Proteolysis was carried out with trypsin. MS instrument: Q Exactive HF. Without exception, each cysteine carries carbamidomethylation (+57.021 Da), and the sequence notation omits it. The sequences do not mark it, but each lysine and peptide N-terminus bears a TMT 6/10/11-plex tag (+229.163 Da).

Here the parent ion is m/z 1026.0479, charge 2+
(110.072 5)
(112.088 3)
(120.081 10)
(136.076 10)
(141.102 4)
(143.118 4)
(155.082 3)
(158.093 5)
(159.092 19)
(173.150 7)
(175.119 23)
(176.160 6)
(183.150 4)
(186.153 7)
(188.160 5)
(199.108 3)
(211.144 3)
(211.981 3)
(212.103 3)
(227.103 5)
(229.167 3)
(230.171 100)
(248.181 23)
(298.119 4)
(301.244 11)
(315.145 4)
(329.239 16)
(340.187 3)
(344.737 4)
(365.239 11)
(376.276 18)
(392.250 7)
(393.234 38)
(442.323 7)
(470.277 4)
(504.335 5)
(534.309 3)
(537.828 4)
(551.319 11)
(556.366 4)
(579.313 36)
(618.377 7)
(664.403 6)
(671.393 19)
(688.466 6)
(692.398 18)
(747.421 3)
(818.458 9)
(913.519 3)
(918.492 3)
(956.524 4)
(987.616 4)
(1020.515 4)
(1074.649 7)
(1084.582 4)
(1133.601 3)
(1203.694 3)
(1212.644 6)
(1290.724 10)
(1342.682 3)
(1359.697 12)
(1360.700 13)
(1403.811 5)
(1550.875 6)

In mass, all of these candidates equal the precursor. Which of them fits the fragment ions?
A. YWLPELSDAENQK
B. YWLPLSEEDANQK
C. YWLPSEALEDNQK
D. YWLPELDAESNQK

A fits best.

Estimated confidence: almost certain, 99%
Labelled peaks: 136.076 imm Y; 159.092 imm W; 230.171 whole tag; 340.187 int LPE; 365.239 a_1; 376.276 y_1; 393.234 b_1; 504.335 y_2; 551.319 a_2; 579.313 b_2; 618.377 y_3; 664.403 a_3; 692.398 b_3; 747.421 y_4; 818.458 y_5; 918.492 b_5; 1020.515 y_7; 1133.601 y_8; 1359.697 y_10; 1360.700 y_10 isotope